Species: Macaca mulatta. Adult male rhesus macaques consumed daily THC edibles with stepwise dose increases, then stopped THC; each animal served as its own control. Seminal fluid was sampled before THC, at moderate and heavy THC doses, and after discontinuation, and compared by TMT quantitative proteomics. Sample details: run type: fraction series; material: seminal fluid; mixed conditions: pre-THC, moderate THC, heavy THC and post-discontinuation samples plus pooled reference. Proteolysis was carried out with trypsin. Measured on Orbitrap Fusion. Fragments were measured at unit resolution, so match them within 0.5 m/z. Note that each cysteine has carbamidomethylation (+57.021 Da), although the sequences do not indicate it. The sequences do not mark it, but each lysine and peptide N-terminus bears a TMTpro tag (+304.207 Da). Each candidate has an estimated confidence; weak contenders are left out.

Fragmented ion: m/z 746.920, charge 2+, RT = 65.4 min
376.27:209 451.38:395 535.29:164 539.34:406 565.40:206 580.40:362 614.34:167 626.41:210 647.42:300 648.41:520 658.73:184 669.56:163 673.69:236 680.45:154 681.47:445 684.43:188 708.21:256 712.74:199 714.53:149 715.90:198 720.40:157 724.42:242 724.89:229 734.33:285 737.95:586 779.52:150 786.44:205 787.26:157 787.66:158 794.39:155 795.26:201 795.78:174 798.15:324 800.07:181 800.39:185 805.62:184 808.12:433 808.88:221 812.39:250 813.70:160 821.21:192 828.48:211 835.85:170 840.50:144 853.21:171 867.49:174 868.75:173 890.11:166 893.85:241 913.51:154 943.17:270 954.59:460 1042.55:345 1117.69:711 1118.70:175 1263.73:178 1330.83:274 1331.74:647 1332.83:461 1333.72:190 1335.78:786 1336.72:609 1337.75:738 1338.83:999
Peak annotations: y1 +K = 451.38; y2 +E = 580.40; y3 +T = 681.47; y4 +W = 867.49; y5 +S = 954.59; y6 +Y = 1117.69; b1 +A = 376.27; b2 +Y = 539.34; b3 +S = 626.41; b4 +W = 812.39; b5 +T = 913.51; b6 +E = 1042.55; b4-H2O = 794.39; prec-H2O^2 = 737.95; y6 13C = 1118.70
ID: AYSWTEK (0.99)
Mods: only the fixed ones; Elemental formula: C57[13C]14H107N11[15N]4O19; Explained intensity: 27%; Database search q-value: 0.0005; Measured neutral mass: 1491.825 Da; Residues whose order the peaks leave open: none